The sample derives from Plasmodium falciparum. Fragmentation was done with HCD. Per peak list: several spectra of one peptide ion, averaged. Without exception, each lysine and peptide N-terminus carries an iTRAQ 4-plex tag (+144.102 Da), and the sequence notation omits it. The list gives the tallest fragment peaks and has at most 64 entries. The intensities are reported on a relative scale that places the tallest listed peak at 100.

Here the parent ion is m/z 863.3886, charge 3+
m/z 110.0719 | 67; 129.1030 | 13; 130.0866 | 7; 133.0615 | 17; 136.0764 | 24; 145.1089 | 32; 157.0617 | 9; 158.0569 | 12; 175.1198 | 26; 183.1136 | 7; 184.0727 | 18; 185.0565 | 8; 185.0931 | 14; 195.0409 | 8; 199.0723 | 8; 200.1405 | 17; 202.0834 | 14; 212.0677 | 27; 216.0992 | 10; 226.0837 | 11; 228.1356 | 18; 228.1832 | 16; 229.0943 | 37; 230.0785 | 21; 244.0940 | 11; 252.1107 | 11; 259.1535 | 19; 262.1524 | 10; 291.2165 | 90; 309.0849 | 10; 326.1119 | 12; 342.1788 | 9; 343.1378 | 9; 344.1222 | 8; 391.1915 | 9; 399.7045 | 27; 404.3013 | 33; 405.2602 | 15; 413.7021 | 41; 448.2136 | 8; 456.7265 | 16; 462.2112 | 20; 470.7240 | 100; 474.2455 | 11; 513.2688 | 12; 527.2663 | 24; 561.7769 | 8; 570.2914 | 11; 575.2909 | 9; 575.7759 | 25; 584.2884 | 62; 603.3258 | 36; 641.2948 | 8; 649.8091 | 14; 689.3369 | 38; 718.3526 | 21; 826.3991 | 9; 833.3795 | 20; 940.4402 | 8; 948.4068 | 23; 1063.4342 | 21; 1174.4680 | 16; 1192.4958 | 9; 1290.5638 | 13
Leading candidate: NSQTNHNINMVQDDDDNNISR, 99%
PTMs: only the fixed ones; Formula: C98[13C]3H162N35[15N]O42S; Share of listed intensity explained: 64%; Backbone bonds with an ion: 16 of 20; Residues whose order the peaks leave open: S2-Q3, V11-Q12, N17-I19
What each peak is: 470.7240 [b7++], 110.0719 [imm(H)], 584.2884 [b9++], 413.7021 [b6++], 689.3369 [b5], 229.0943 [int. NN], 603.3258 [y5], 145.1089 [cleaved tag], 175.1198 [y1], 575.7759 [b9-NH3++], 527.2663 [b8++], 948.4068 [y8], 718.3526 [y6], 1063.4342 [y9], 230.0785 [int. DN], 462.2112 [b7-NH3++], 833.3795 [y7], 259.1535 [b1], 228.1356 [int. NI], 200.1405 [int. NI-CO], 1174.4680 [y10-NH3], 202.0834 [int. DN-CO], 649.8091 [b10++], 1290.5638 [y11], 252.1107 [int. NH], 244.0940 [int. QD], 474.2455 [b3], 262.1524 [y2], 216.0992 [int. SQ], 342.1788 [int. NIN], 575.2909 [b4], 826.3991 [b6], 940.4402 [b7], 641.2948 [b10-NH3++], 344.1222 [int. DNN]